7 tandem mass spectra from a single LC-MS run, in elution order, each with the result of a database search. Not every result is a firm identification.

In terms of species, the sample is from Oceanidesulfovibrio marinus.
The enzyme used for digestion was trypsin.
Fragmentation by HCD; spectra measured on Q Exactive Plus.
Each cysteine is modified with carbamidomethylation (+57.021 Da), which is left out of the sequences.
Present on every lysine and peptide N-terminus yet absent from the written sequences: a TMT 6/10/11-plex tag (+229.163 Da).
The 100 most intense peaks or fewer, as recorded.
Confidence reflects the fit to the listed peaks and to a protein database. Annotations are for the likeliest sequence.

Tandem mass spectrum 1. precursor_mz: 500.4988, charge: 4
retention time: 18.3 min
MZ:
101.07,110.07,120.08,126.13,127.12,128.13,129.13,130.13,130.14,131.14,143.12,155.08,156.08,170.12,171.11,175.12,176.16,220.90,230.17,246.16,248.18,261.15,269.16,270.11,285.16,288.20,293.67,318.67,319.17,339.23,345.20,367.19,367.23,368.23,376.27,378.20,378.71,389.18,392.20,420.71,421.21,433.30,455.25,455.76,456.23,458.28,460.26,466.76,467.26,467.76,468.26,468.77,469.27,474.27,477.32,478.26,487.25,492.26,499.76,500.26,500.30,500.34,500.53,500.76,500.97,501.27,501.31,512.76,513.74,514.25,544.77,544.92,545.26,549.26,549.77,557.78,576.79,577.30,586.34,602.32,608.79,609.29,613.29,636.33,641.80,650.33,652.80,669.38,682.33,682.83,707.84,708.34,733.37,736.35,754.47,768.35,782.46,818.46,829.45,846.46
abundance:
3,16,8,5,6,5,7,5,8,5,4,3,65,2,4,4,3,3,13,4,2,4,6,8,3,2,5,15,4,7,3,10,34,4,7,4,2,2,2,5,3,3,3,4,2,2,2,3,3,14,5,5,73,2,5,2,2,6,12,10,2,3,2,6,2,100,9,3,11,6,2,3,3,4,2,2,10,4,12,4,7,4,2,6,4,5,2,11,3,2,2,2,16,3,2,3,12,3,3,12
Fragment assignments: none made
Proposed sequence: unassigned

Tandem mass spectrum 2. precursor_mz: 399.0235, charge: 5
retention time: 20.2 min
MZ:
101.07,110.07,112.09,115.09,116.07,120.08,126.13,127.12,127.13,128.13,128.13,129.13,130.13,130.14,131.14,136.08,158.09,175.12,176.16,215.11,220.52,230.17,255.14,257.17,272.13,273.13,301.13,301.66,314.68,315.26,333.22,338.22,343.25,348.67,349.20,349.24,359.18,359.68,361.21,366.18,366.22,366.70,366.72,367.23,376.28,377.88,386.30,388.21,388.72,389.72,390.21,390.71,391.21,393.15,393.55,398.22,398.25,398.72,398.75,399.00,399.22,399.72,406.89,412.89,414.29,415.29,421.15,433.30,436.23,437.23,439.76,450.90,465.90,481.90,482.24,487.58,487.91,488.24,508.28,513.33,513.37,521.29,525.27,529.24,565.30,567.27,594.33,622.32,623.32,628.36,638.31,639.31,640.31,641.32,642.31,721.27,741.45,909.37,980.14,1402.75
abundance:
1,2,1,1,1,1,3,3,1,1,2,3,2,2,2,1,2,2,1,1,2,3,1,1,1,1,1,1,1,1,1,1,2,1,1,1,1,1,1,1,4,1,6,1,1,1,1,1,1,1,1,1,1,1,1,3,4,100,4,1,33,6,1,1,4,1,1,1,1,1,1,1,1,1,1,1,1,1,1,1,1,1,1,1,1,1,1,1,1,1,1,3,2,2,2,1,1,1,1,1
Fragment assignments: Q immonium at 101.07; H immonium at 110.07; tag reporter at 126.13; tag reporter at 127.12; tag reporter at 127.13; tag reporter at 128.13; tag reporter at 128.13; tag reporter at 129.13; tag reporter at 130.13; tag reporter at 130.14; tag reporter at 131.14; Y immonium at 136.08; intact tag at 230.17; y2²⁺ at 257.17; y3²⁺ at 314.68; a1 at 315.26; b1 at 343.25; y1 at 376.28; a2 at 386.30; y7³⁺ at 393.55; b2 at 414.29; b2+i at 415.29; y5²⁺ at 439.76; y9³⁺ at 450.90; y2 at 513.33; y6²⁺ at 521.29; int. YHID at 529.24; y3 at 628.36; y4 at 741.45
Proposed sequence: IAVQDGHYHIDHK (99%)
Modifications: only the fixed ones
Theoretical neutral mass: 1990.0790 Da
Precursor mass error: +1.0 ppm
Bond coverage: 10 of 12
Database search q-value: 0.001
Residues the ladder does not order: V3-Q4, D5-G6

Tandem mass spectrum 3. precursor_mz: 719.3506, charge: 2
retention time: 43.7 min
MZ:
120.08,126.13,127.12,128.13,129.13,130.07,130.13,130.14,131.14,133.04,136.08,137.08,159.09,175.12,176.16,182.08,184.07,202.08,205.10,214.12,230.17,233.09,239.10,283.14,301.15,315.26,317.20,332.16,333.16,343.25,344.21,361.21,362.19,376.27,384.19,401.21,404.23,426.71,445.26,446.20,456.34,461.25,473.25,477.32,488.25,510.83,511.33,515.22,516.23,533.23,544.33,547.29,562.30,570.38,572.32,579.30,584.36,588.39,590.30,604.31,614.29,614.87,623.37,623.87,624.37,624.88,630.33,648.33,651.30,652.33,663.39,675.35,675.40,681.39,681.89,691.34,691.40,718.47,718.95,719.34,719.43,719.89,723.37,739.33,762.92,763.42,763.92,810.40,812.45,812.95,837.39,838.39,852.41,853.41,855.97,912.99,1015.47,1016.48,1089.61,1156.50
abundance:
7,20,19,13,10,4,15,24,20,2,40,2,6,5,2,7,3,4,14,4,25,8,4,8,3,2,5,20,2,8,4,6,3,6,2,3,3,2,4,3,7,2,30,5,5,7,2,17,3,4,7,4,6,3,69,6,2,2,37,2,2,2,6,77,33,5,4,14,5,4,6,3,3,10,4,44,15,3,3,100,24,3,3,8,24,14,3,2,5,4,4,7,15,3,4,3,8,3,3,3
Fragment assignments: tag reporter at 126.13; tag reporter at 127.12; tag reporter at 128.13; tag reporter at 129.13; tag reporter at 130.13; tag reporter at 130.14; tag reporter at 131.14; Y immonium at 136.08; Y immonium+i at 137.08; y1 at 182.08; intact tag at 230.17; y2 at 239.10; b1 at 361.21; b3 at 652.33; b4 at 723.37; b5 at 852.41; b5+i at 853.41; b6 at 1015.47; b6+i at 1016.48
Proposed sequence: MYQAEYLAGY (85%); or other (15%)
Modifications: only the fixed ones
Theoretical neutral mass: 1436.6849 Da
Precursor mass error: +1.2 ppm
Bond coverage: 7 of 9
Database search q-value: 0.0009
Residues the ladder does not order: Y2-Q3, L7-A8

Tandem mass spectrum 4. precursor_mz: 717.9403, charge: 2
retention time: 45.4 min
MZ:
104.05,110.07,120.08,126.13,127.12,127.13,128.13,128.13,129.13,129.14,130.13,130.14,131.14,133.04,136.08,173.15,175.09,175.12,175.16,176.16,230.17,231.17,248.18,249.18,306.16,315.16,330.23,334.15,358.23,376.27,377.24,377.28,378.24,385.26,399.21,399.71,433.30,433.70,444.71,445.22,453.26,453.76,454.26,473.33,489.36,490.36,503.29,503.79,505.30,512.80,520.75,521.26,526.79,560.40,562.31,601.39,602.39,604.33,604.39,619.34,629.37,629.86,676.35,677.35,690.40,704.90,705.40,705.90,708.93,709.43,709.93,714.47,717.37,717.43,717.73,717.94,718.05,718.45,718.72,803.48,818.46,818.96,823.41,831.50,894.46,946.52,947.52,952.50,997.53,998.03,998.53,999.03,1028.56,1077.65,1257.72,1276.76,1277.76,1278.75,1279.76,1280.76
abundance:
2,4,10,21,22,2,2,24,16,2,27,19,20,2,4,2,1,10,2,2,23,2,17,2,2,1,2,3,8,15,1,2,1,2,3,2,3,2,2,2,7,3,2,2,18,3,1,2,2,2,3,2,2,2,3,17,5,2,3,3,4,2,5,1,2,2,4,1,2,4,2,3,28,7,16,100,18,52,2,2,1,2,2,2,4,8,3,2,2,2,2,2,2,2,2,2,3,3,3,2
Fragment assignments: F immonium at 120.08; tag reporter at 126.13; tag reporter at 127.12; tag reporter at 127.13; tag reporter at 128.13; tag reporter at 128.13; tag reporter at 129.13; tag reporter at 129.14; tag reporter at 130.13; tag reporter at 130.14; tag reporter at 131.14; intact tag at 230.17; intact tag+i at 231.17; a1 at 330.23; b1 at 358.23; y1 at 376.27; y1+i at 377.28; y2 at 489.36; y2+i at 490.36; b2 at 505.30; y3 at 604.39; b3 at 619.34; p-H2O²⁺ at 708.93; p-NH3²⁺ at 709.43; p-NH3²⁺+i at 709.93; p²⁺ at 717.94; p²⁺+i at 718.45; b5 at 831.50; b6 at 946.52; b6+i at 947.52; y7 at 1077.65
Proposed sequence: QFNVIDLK (98%)
Modifications: only the fixed ones
Theoretical neutral mass: 1433.8648 Da
Precursor mass error: +0.9 ppm
Bond coverage: 6 of 7
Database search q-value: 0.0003
Residues the ladder does not order: V4-I5

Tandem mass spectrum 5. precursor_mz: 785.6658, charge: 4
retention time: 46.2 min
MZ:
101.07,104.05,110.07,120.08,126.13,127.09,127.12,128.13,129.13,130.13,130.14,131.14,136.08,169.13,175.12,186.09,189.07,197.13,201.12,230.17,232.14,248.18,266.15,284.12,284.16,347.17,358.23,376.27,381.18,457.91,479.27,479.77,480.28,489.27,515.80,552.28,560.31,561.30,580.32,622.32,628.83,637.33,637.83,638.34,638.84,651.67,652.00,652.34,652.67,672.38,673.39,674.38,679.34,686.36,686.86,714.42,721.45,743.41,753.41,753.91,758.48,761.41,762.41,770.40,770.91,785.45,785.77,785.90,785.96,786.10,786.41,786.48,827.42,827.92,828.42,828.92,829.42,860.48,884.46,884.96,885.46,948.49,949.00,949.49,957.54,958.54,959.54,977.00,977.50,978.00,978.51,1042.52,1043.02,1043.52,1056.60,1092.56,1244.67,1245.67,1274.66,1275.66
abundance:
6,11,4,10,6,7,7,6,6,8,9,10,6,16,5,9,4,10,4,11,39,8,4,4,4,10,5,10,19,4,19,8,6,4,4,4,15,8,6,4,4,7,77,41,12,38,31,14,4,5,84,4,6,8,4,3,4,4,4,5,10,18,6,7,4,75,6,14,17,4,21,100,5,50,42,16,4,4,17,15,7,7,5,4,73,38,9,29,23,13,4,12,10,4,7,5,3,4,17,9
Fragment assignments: Q immonium at 101.07; M immonium at 104.05; tag reporter at 126.13; tag reporter at 127.12; tag reporter at 128.13; tag reporter at 129.13; tag reporter at 130.13; tag reporter at 130.14; tag reporter at 131.14; int. VP-CO at 169.13; y1 at 175.12; int. QG at 186.09; int. GM at 189.07; int. VP at 197.13; int. SI at 201.12; intact tag at 230.17; y2 at 232.14; int. PPA at 266.15; int. PAD at 284.12; int. PVS at 284.16; y3 at 347.17; int. DPPA at 381.18; y9²⁺ at 479.27; y9²⁺+i at 479.77; y9²⁺+2i at 480.28; b5²⁺ at 515.80; y5 at 561.30; b6²⁺ at 580.32; int. PPADIQ at 622.32; b7-H2O²⁺ at 628.83; b7²⁺ at 637.83; b7²⁺+i at 638.34; b7²⁺+2i at 638.84; y6 at 674.38; b8²⁺ at 686.36; b8²⁺+i at 686.86; y14²⁺ at 743.41; y7 at 761.41; y7+i at 762.41; b10²⁺ at 770.40; b10²⁺+i at 770.91; b11²⁺ at 827.92; b11²⁺+i at 828.42; b11²⁺+2i at 828.92; b11²⁺+3i at 829.42; y8 at 860.48; b12²⁺ at 884.46; b12²⁺+i at 884.96; b12²⁺+2i at 885.46; b13²⁺ at 948.49; b13²⁺+i at 949.00; b13²⁺+2i at 949.49; y9 at 957.54; y9+i at 958.54; y9+2i at 959.54; b14²⁺ at 977.00; b14²⁺+i at 977.50; b14²⁺+2i at 978.00; b14²⁺+3i at 978.51; b15²⁺ at 1042.52; b15²⁺+i at 1043.02; b15²⁺+2i at 1043.52; y10 at 1056.60; y12 at 1244.67; y12+i at 1245.67; b7 at 1274.66; b7+i at 1275.66
Proposed sequence: AQEKDEDPPADIQGMVPVSITIN(deam)GR (99%)
Modifications: deamidation on N23
Theoretical neutral mass: 3138.6273 Da
Precursor mass error: +2.2 ppm
Bond coverage: 18 of 24
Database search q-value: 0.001
Residues the ladder does not order: A1-D5, P9-A10, T21-I22

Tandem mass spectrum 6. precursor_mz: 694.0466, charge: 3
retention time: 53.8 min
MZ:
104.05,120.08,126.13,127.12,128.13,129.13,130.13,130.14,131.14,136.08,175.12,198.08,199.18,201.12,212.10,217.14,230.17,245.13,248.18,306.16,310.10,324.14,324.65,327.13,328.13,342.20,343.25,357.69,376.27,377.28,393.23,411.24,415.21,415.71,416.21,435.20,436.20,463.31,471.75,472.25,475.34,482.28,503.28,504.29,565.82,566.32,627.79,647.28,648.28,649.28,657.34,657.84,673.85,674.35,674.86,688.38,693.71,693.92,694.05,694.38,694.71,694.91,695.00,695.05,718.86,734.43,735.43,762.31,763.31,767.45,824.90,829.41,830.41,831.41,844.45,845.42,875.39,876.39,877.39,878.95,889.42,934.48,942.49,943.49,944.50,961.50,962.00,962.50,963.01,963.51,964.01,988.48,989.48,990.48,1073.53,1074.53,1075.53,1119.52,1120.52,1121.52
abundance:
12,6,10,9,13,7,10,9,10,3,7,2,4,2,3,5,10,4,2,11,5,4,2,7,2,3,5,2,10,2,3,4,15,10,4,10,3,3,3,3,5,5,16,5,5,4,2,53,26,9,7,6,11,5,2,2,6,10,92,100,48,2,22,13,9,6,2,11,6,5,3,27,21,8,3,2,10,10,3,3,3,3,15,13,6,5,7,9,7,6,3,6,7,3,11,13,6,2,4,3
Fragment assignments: tag reporter at 126.13; tag reporter at 127.12; tag reporter at 128.13; tag reporter at 129.13; tag reporter at 130.13; tag reporter at 130.14; tag reporter at 131.14; Y immonium at 136.08; intact tag at 230.17; y1 at 376.27; y1+i at 377.28; b1 at 393.23; y2 at 475.34; y7²⁺ at 565.82; y7²⁺+i at 566.32; y9²⁺ at 673.85; y9²⁺+i at 674.35; y9²⁺+2i at 674.86; p-NH3³⁺ at 688.38; p³⁺ at 694.05; p³⁺+i at 694.38; p³⁺+2i at 694.71; p³⁺+3i at 695.05; b4 at 734.43; b4+i at 735.43; y4 at 767.45; y12²⁺ at 844.45
Proposed sequence: YILDSEILDYEVK + a sodium ion in place of a proton (+21.982 Da) (site open) (40%); or other (60%)

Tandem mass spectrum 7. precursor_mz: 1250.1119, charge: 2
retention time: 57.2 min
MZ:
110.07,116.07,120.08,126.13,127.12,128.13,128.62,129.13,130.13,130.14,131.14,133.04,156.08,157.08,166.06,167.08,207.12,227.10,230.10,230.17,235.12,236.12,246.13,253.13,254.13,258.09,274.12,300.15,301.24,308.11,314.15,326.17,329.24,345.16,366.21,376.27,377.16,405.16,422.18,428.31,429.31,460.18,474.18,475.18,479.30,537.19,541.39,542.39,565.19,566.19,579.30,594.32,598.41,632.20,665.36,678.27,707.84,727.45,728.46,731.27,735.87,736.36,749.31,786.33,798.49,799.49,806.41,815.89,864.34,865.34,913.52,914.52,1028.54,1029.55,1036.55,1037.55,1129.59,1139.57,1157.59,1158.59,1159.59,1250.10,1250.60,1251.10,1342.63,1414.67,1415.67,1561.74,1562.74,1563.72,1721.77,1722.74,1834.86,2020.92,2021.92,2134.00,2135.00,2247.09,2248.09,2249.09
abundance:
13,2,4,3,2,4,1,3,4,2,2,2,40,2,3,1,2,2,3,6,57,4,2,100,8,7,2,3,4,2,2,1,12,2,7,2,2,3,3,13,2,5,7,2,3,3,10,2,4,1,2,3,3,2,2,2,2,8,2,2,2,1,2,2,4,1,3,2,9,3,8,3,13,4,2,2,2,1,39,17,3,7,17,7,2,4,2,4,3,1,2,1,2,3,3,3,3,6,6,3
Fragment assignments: H immonium at 110.07; F immonium at 120.08; tag reporter at 126.13; tag reporter at 127.12; tag reporter at 128.13; tag reporter at 129.13; tag reporter at 130.13; tag reporter at 130.14; tag reporter at 131.14; C(cam) immonium at 133.04; y1 at 156.08; y1+i at 157.08; int. EP at 227.10; int. PC-CO at 230.10; intact tag at 230.17; y2-H2O at 235.12; y2-H2O+i at 236.12; int. CI-CO at 246.13; y2 at 253.13; y2+i at 254.13; int. PC at 258.09; int. CI at 274.12; int. LGE at 300.15; a1 at 301.24; int. CF at 308.11; b1 at 329.24; int. CIA at 345.16; y3 at 366.21; int. PCF at 405.16; b2 at 428.31; b2+i at 429.31; int. CIAD at 460.18; y4 at 479.30; b3 at 541.39; b3+i at 542.39; int. PCFC at 565.19; int. PCFC+i at 566.19; y5 at 594.32; b4 at 598.41; y6 at 665.36; int. PCFCI at 678.27; b5 at 727.45; b5+i at 728.46; int. PCFCIA at 749.31; b6 at 798.49; b6+i at 799.49; b7 at 913.52; b7+i at 914.52; b8 at 1028.54; b8+i at 1029.55; a9 at 1129.59; b9-H2O at 1139.57; b9 at 1157.59; b9+i at 1158.59; b9+2i at 1159.59; p²⁺ at 1250.10; p²⁺+i at 1250.60; p²⁺+2i at 1251.10; y11 at 1342.63; b11 at 1414.67; b11+i at 1415.67; b12 at 1561.74; b12+i at 1562.74; b13 at 1721.77; b14 at 1834.86; b16 at 2020.92; b16+i at 2021.92; b17 at 2134.00; b17+i at 2135.00; b18 at 2247.09; b18+i at 2248.09; b18+2i at 2249.09
Proposed sequence: VVLGEADDEPCFCIADLLPH (99%)
Modifications: only the fixed ones
Theoretical neutral mass: 2498.2024 Da
Precursor mass error: +2.7 ppm
Bond coverage: 18 of 19
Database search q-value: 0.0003
Residues the ladder does not order: P10-C11